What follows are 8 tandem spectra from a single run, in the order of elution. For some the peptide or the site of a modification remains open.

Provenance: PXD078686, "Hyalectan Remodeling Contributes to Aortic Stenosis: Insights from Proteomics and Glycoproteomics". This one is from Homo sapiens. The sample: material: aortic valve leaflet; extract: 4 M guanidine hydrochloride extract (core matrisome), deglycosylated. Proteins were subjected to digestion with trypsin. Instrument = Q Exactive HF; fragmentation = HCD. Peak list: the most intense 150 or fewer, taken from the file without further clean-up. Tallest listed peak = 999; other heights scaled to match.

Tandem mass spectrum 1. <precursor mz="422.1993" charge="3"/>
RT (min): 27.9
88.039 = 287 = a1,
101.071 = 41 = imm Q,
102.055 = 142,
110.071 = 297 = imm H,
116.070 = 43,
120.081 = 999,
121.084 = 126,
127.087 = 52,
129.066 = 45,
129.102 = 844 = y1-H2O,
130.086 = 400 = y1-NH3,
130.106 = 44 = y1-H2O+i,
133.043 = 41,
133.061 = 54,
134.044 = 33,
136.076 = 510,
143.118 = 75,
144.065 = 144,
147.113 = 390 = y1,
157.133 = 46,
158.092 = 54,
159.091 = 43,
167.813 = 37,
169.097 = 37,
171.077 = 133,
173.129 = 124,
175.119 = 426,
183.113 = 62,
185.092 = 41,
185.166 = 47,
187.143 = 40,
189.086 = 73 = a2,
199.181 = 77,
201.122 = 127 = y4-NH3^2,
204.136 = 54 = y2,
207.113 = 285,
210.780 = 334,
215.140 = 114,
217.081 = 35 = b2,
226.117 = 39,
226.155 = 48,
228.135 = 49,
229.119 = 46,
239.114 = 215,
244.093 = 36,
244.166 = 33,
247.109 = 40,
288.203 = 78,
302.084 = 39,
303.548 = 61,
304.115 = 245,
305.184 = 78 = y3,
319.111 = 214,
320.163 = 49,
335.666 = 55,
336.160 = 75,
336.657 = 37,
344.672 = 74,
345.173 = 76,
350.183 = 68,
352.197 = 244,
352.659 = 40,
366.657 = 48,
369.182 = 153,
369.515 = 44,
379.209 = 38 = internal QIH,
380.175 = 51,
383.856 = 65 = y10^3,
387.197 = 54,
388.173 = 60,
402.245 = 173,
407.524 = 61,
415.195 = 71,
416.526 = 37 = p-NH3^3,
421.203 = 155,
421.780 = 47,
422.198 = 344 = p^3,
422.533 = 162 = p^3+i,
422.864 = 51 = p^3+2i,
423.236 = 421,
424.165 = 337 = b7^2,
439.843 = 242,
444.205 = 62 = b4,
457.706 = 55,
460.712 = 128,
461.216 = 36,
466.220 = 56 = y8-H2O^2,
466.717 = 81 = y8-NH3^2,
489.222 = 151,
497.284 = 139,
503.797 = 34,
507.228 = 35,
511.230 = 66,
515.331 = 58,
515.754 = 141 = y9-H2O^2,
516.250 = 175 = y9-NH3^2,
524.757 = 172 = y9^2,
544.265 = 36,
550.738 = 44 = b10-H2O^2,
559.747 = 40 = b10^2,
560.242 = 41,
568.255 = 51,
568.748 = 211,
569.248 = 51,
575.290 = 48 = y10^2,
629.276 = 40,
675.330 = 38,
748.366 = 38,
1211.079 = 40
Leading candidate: DTVQIHDITGK plus a calcium ion in place of two protons (+37.947 Da), site not determined
Match probability: 0.90
Other contenders: none close

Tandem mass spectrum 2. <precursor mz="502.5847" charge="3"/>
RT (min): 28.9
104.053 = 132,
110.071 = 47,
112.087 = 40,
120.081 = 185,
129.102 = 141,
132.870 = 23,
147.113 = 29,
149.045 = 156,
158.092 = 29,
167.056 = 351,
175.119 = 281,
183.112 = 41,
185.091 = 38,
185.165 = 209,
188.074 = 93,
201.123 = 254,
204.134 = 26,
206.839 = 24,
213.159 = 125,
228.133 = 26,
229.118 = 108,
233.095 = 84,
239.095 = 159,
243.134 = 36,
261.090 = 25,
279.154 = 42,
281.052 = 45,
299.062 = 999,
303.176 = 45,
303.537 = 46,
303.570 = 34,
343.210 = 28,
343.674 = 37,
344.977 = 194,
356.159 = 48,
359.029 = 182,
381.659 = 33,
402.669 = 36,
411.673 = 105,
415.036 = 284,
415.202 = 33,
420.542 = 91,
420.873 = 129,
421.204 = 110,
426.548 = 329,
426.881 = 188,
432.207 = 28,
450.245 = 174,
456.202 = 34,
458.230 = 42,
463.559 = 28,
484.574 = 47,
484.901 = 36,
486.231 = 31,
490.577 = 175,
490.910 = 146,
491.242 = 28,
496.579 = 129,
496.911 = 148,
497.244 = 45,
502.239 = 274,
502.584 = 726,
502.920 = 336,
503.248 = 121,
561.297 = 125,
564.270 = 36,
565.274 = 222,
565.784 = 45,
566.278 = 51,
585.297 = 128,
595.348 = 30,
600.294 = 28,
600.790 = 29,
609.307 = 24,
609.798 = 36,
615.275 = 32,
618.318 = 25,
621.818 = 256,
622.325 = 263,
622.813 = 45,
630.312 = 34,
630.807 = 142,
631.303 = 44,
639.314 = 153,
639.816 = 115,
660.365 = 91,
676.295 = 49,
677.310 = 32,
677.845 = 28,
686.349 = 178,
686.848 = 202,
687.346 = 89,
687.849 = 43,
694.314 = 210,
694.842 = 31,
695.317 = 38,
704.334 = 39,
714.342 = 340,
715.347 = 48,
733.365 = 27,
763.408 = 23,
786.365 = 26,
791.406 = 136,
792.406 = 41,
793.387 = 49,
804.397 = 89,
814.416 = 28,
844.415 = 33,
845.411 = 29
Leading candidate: no confident match

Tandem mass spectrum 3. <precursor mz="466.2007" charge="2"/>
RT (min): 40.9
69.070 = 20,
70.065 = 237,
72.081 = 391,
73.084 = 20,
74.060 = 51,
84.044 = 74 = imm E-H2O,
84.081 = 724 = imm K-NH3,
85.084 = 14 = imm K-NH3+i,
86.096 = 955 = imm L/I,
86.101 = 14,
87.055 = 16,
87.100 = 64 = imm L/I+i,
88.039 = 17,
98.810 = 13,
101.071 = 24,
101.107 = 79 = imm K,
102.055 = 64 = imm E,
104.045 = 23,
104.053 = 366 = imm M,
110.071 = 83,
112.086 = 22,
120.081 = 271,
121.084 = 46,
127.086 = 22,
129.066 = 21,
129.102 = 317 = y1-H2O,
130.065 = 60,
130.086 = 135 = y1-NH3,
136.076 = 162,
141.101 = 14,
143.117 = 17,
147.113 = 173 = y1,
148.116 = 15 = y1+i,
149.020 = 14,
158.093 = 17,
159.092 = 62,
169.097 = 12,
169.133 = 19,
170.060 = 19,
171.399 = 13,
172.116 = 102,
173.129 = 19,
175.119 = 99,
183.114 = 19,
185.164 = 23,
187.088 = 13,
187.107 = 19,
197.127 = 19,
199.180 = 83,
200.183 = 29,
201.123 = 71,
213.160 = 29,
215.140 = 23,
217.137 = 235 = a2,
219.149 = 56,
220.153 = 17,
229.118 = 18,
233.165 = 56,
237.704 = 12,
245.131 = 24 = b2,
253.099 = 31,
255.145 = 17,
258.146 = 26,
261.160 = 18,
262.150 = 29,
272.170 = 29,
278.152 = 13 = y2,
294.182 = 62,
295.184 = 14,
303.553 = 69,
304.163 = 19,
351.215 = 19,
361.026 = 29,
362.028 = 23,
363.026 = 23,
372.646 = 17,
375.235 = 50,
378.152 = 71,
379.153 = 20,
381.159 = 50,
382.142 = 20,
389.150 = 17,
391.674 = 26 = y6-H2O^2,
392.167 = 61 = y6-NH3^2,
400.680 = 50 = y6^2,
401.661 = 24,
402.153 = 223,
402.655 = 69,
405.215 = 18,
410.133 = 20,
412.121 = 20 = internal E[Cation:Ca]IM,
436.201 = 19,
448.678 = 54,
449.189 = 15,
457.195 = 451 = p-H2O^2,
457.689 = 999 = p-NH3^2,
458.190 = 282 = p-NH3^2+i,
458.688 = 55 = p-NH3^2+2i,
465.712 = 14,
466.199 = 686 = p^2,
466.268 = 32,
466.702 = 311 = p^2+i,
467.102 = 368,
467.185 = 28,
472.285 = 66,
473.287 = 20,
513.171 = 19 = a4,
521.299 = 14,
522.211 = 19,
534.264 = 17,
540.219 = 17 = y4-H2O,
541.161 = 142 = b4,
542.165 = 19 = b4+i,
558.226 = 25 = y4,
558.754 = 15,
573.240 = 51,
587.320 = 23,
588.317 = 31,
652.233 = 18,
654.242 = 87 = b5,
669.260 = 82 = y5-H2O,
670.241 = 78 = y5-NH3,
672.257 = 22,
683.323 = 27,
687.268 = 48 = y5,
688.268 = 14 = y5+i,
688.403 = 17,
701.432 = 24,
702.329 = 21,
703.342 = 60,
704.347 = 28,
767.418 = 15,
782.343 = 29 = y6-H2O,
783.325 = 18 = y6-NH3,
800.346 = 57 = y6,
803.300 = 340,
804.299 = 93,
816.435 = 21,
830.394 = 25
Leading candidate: MLEEIMK and a calcium ion in place of two protons (+37.947 Da), position not fixed by the fragments
Match probability: 0.75
Other contenders: none close

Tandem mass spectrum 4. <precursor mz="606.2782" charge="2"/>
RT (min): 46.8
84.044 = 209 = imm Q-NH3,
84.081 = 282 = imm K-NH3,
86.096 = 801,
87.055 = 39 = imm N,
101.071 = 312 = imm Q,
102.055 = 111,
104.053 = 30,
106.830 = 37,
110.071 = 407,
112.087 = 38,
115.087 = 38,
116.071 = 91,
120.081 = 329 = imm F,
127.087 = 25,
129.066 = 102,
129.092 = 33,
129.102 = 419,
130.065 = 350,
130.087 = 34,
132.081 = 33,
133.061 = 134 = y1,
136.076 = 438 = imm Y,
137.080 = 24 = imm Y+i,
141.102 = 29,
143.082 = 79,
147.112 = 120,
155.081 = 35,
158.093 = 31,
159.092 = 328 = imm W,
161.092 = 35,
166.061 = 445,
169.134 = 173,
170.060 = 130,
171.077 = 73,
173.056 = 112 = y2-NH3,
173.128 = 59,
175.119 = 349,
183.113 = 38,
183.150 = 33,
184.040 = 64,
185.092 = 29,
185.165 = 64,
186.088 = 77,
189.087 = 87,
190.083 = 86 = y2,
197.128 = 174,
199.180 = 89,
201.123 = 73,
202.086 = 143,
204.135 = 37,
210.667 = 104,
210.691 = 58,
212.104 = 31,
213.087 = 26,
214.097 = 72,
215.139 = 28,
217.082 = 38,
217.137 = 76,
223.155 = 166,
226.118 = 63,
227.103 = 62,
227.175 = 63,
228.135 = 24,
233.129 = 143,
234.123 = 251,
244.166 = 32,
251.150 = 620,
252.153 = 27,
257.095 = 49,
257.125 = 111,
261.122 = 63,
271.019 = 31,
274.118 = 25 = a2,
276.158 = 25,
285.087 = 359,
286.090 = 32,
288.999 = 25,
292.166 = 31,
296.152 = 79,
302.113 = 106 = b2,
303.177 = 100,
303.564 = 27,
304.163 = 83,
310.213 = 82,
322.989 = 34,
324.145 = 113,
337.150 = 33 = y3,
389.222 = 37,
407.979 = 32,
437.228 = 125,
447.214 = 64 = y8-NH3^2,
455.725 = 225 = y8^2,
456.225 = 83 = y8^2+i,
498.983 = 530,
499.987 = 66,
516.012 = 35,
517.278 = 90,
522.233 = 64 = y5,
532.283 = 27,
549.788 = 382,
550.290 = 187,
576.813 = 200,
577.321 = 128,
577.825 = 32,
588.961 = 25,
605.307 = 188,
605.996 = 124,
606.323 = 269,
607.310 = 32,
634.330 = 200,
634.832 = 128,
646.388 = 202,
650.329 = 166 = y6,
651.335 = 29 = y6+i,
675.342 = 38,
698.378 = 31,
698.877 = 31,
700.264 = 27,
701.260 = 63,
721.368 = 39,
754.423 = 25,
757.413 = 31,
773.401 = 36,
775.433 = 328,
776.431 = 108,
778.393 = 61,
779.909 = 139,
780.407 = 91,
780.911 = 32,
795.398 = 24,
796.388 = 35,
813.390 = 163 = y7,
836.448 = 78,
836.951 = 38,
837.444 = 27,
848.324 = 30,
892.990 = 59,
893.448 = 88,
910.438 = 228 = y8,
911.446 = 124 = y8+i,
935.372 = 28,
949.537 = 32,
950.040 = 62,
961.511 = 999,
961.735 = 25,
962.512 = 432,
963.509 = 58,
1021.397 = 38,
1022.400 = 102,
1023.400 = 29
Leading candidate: WDPYKQGFGN
Match probability: 0.85
Other contenders: none close

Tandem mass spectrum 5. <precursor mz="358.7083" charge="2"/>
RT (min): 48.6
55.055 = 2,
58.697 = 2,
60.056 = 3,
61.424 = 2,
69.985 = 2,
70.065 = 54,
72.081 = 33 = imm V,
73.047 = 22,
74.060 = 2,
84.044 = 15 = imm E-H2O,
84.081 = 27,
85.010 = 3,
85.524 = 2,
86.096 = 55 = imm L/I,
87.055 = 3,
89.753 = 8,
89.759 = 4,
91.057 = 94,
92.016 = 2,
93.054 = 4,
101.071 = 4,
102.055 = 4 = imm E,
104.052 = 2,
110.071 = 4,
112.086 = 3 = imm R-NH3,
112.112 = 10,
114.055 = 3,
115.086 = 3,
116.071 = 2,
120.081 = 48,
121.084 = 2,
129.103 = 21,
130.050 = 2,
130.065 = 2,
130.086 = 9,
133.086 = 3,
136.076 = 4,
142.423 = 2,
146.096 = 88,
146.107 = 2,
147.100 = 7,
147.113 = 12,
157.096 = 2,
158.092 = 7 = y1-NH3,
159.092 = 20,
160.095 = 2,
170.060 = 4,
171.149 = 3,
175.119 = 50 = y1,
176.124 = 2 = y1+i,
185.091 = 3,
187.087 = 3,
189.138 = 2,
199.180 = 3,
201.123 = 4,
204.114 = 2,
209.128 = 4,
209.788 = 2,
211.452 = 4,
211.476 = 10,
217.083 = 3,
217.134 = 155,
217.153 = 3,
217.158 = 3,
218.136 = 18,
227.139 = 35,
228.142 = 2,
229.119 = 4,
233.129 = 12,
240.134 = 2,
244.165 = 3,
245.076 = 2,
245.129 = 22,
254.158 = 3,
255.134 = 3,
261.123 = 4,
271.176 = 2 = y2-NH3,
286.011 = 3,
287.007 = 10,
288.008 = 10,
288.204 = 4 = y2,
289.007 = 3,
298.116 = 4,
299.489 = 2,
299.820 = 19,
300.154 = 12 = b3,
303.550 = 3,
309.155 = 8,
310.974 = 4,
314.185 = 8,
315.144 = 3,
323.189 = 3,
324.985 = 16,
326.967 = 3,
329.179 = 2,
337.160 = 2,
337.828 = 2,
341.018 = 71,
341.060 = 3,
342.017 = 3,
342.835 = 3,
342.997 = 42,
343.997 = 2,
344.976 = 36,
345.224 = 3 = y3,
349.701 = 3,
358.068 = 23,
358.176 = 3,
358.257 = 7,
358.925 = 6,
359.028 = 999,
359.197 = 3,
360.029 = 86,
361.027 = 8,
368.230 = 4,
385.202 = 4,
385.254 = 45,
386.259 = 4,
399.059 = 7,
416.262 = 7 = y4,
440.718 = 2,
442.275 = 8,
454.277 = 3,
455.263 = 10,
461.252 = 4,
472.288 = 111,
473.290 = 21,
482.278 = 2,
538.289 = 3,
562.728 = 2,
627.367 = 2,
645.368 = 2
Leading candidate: AVEAGLR via the M+1 peak
Match probability: 0.25
Other contenders: none close

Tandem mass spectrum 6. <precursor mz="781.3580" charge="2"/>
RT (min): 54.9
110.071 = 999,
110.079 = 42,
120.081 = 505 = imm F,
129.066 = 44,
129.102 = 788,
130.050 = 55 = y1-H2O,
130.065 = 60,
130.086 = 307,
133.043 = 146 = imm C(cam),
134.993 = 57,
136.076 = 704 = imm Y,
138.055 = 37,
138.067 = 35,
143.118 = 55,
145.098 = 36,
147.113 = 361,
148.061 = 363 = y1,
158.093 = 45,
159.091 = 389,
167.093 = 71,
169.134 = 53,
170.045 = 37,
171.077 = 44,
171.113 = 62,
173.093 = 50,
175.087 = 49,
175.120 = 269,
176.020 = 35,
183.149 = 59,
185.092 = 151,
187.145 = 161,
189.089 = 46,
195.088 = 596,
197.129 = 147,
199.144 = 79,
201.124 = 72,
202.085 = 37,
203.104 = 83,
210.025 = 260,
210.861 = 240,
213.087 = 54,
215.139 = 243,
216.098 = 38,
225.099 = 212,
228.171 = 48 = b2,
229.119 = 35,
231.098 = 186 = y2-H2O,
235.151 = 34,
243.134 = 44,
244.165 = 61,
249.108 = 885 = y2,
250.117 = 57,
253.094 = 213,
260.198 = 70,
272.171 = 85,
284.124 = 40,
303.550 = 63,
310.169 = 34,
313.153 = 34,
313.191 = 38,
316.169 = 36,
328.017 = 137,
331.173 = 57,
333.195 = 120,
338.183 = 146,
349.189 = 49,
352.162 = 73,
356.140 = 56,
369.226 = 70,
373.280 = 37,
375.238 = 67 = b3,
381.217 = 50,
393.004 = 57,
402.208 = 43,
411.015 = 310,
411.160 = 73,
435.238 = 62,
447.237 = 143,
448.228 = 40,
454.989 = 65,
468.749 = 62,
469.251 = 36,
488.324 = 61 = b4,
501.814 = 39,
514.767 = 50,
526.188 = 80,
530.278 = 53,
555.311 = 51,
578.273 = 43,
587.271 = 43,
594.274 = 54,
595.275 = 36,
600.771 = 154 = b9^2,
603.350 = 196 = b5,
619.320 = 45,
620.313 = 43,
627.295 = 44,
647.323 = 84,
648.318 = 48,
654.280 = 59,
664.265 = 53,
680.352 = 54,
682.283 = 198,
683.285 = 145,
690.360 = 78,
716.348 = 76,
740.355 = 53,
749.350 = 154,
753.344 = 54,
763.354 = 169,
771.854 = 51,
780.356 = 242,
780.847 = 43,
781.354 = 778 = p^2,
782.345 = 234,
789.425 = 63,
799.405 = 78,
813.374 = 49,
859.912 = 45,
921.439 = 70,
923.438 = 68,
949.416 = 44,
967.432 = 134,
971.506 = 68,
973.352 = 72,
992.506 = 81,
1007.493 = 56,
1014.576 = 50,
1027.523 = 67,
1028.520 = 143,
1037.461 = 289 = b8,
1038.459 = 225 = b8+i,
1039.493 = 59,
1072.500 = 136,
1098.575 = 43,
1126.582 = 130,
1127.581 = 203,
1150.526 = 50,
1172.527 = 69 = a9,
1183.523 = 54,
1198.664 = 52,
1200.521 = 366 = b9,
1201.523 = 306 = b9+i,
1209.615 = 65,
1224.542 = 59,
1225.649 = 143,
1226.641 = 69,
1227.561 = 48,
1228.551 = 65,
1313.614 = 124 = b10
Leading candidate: KVFLDC[Carbamidomethyl]C[Carbamidomethyl]NYITE
Match probability: 0.99
Other contenders: none close

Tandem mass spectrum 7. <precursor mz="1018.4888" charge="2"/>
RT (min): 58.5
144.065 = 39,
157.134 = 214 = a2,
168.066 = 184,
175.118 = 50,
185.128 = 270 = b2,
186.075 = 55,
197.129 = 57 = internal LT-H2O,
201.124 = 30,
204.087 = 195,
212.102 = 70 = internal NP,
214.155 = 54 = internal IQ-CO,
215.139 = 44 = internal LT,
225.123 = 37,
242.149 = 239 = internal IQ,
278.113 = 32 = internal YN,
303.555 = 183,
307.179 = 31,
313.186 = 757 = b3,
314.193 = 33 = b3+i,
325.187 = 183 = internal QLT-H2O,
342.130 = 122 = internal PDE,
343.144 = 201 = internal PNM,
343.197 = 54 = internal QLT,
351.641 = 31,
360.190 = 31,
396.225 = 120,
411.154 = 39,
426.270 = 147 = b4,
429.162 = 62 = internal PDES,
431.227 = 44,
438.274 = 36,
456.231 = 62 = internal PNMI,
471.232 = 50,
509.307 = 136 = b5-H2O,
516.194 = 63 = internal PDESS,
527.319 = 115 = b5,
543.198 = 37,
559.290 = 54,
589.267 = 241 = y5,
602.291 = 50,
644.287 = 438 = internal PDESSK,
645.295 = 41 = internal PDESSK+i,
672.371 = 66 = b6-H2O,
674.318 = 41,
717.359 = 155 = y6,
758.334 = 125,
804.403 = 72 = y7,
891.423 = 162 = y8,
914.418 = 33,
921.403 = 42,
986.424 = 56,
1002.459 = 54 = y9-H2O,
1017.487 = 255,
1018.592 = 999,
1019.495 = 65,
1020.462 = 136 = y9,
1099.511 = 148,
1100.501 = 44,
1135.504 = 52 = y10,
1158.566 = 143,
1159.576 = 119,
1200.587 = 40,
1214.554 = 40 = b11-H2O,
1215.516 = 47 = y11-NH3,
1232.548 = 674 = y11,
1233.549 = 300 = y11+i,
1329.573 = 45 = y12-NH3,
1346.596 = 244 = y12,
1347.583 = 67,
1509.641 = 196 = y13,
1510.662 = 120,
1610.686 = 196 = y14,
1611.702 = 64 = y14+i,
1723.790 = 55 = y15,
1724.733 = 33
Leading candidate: AIQLTYNPDESSKPNMID
Match probability: 0.99
Other contenders: none close

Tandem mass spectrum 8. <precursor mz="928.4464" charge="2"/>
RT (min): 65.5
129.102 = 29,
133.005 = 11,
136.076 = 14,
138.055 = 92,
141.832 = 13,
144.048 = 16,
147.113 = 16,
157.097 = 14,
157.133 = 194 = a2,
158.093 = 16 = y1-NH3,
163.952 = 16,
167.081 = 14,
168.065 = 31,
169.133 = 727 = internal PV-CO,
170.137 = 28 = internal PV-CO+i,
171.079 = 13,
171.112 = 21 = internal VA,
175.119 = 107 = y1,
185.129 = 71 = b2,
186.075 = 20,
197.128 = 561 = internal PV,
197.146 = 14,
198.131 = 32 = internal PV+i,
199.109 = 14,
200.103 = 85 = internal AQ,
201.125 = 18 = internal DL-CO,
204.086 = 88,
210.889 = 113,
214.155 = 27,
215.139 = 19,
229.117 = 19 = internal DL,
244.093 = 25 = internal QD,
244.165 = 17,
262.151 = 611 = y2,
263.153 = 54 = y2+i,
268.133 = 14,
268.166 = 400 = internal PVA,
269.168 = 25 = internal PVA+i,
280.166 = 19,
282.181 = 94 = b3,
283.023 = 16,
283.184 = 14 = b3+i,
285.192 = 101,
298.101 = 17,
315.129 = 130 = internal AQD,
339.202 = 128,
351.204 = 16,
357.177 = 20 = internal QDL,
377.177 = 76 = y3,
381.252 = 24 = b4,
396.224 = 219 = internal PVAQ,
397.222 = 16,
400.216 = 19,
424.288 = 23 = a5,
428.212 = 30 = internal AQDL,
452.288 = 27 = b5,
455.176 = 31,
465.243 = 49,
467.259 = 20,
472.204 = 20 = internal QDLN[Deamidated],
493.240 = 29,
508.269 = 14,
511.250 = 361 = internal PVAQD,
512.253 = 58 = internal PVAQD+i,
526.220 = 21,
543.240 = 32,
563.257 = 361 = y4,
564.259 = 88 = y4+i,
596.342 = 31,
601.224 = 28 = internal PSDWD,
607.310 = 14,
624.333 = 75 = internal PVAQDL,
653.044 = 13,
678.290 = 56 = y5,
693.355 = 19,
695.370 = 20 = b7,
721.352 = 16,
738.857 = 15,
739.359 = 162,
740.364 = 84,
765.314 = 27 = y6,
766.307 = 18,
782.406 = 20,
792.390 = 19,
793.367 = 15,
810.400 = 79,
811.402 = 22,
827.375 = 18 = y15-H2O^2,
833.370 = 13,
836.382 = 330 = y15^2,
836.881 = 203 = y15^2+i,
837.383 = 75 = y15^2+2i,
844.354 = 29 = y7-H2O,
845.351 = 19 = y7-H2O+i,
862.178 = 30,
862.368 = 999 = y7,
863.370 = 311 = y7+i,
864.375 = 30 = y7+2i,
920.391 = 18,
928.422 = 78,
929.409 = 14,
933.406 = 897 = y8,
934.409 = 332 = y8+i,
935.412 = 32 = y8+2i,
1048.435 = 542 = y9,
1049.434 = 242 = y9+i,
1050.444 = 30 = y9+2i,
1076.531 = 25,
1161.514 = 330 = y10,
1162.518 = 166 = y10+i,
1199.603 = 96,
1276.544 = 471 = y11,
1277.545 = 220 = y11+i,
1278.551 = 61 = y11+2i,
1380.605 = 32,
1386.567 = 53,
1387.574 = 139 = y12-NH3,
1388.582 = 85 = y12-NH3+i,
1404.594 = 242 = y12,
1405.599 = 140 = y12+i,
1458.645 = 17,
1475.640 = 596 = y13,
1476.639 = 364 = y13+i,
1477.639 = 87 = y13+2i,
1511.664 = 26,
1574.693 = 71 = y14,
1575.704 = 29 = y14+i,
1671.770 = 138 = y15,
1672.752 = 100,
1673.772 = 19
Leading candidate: AIPVAQDLN[Deamidated]APSDWDSR
Match probability: 0.99
Other contenders: none close